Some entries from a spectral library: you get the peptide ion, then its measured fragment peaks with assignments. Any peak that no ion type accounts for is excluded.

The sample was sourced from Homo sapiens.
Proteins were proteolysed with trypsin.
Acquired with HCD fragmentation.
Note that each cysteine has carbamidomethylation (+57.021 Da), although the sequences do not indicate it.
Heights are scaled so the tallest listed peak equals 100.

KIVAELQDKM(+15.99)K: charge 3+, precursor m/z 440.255
129.104	100	y1-H2O
130.087	8	y1-NH3
147.114	10	y1
294.150	11	y2
300.156	6	int. VAE
324.165	8	y5-H2O++
389.712	11	y6++
413.244	27	int. IVAE
422.247	9	y3
434.582	45	precursor-NH3+++
489.753	27	y8++
507.291	10	y9-CH4SO++
524.308	13	b5-NH3
537.273	15	y4
539.288	53	y9++
541.340	24	b5
563.829	24	y10-CH4SO++
595.830	41	y10++
778.418	10	y6
Match confidence: 99%